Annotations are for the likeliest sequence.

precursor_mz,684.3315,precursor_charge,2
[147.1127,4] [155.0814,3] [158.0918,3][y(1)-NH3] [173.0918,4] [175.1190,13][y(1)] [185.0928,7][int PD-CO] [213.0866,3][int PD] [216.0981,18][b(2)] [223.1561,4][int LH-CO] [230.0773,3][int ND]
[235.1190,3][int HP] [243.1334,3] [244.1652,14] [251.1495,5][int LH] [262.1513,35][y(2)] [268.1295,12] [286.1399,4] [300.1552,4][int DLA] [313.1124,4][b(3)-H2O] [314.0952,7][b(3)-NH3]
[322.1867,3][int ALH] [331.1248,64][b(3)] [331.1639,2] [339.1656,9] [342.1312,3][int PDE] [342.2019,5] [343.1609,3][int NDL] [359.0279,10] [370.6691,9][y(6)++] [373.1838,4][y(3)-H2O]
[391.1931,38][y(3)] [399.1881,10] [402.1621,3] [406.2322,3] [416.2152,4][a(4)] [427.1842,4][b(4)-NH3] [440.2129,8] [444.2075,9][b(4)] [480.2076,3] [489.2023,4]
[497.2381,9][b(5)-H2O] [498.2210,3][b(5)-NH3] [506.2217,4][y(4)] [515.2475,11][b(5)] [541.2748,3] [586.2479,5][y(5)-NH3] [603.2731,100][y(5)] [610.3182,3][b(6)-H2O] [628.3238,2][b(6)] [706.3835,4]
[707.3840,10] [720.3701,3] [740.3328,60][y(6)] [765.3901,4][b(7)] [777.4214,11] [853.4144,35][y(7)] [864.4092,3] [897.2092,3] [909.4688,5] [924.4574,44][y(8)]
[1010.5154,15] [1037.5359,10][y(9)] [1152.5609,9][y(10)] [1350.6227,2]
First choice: TNDLALHPDESR [99%]
Mods: none | Mass error: +0.5 ppm | Backbone bonds with an ion: 10 of 11 | Protein: Aromatase (CYP19A1, O46512) | Location: 474-485 | Taxon: Equus caballus | Residues the ladder does not order: T1-N2

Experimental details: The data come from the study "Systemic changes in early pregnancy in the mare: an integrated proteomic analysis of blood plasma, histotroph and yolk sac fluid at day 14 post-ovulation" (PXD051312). Organism of origin: Equus caballus. The study examines systemic proteome changes in early equine pregnancy by comparing blood plasma from pregnant and non-pregnant Thoroughbred mares at day 14 after ovulation. Plasma results were aligned with proteomes of uterine fluid (histotroph) and conceptus yolk sac fluid from 14-day pregnant mares. Digestion enzyme: trypsin. The fragments were produced by HCD.